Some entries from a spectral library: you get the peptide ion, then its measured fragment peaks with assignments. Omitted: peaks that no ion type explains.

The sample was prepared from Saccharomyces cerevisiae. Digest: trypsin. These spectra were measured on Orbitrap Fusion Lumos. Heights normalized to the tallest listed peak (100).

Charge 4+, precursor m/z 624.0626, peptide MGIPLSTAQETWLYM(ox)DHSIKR
159.092: 23 "W immonium" | 175.119: 24 "y1" | 183.149: 45 "internal-IP-CO" | 189.069: 42 "b2" | 211.144: 29 "internal-IP" |
274.159: 14 "a3" | 280.166: 9 "internal-PLS-H2O" | 288.135: 11 "internal-TW" | 298.176: 16 "internal-PLS" | 302.153: 40 "b3" |
399.206: 13 "b4" | 451.730: 9 "y7(2+)" | 501.262: 20 "y8-CH4SO(2+)" | 503.330: 11 "y4" | 512.290: 17 "b5" |
533.261: 78 "y8(2+)" | 557.804: 15 "y9-CH4SO(2+)" | 581.311: 11 "b6-H2O" | 589.803: 84 "y9(2+)" | 598.320: 14 "internal-PLSTAQ" |
599.323: 16 "b6" | 640.389: 29 "y5" | 650.844: 15 "y10-CH4SO(2+)" | 682.359: 20 "b7-H2O" | 682.843: 88 "y10(2+)" |
700.370: 10 "b7" | 701.369: 20 "y11-CH4SO(2+)" | 731.365: 100 "y18(3+)" | 733.366: 97 "y11(2+)" | 755.415: 15 "y6" |
765.889: 20 "y12-CH4SO(2+)" | 788.883: 20 "y12-H2O(2+)" | 797.888: 70 "y12(2+)" | 829.917: 15 "y13-CH4SO(2+)" | 838.453: 9 "y7-CH4SO" |
852.912: 12 "y13-H2O(2+)" | 853.407: 35 "y13-NH3(2+)" | 861.917: 50 "y13(2+)" | 897.435: 28 "y14(2+)" | 902.451: 16 "y7" |
947.959: 16 "y15(2+)" | 959.476: 19 "y16-CH4SO(2+)" | 982.470: 15 "y16-H2O(2+)" | 982.969: 26 "y16-NH3(2+)" | 991.475: 78 "y16(2+)" |
1001.516: 17 "y8-CH4SO" | 1048.017: 17 "y17(2+)" | 1065.514: 29 "y8" | 1178.598: 15 "y9"
Chance of being right: 0.99

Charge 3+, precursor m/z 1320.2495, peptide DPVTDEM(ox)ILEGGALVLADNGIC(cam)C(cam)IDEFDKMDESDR
175.119: 26 "y1" | 185.092: 14 "a2" | 213.087: 18 "b2" | 312.155: 43 "b3" | 377.178: 14 "y3" |
395.192: 12 "b4-H2O" | 413.203: 40 "b4" | 493.160: 18 "internal-TDEM(ox)" | 506.221: 35 "y4" | 528.230: 20 "b5" |
621.247: 26 "y5" | 657.273: 45 "b6" | 740.309: 14 "b7-CH4SO" | 752.286: 17 "y6" | 804.308: 47 "b7" |
880.383: 39 "y7" | 910.351: 11 "y14(2+)" | 910.852: 19 "y14(2+) M+1" | 917.392: 55 "b8" | 995.409: 21 "y8" |
1030.477: 31 "b9" | 1052.424: 16 "y17(2+)" | 1052.927: 31 "y17(2+) M+1" | 1142.478: 10 "y9" | 1145.456: 27 "y19(2+)" |
1159.521: 11 "b10" | 1201.999: 40 "y20(2+)" | 1251.534: 17 "y21(2+)" | 1252.034: 37 "y21(2+) M+1" | 1271.520: 31 "y10" |
1314.577: 13 "prec-NH3(3+)" | 1344.595: 30 "b13" | 1372.103: 21 "y24(2+)" | 1386.550: 20 "y11" | 1400.614: 49 "y25(2+)" |
1401.116: 100 "y25(2+) M+1" | 1456.629: 31 "y26-NH3(2+)" | 1465.135: 34 "y26(2+)" | 1465.638: 69 "y26(2+) M+1" | 1521.678: 35 "y27(2+)" |
1819.688: 14 "y14"
Chance of being right: 0.99

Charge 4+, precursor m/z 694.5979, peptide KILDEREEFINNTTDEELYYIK
217.082: 8 "internal-TD" | 245.077: 9 "internal-DE" | 260.197: 15 "y2" | 374.119: 6 "internal-DEE" | 423.260: 32 "y3" |
470.297: 17 "b4" | 507.267: 10 "b8(2+)" | 514.265: 8 "internal-LDER" | 534.942: 10 "b13(3+)" | 580.801: 50 "b9(2+)" |
586.324: 42 "y4" | 637.343: 40 "b10(2+)" | 685.846: 29 "b11-NH3(2+)" | 690.346: 8 "prec-NH3(4+)" | 690.596: 11 "prec-NH3(4+) M+1" |
699.408: 37 "y5" | 742.873: 12 "b12-NH3(2+)" | 751.386: 53 "b12(2+)" | 792.904: 21 "b13-H2O(2+)" | 801.910: 19 "b13(2+)" |
828.450: 37 "y6" | 852.433: 7 "b14(2+)" | 901.437: 7 "b15-NH3(2+)" | 909.947: 16 "b15(2+)" | 939.482: 7 "y7-H2O" |
957.493: 36 "y7" | 974.468: 9 "b16(2+)" | 1030.482: 9 "b17-NH3(2+)" | 1038.989: 21 "b17(2+)" | 1054.509: 7 "y8-H2O" |
1072.520: 100 "y8" | 1095.531: 11 "b18(2+)" | 1155.557: 6 "y9-H2O" | 1160.595: 8 "b9" | 1173.567: 74 "y9" |
1273.678: 9 "b10"
Chance of being right: 0.99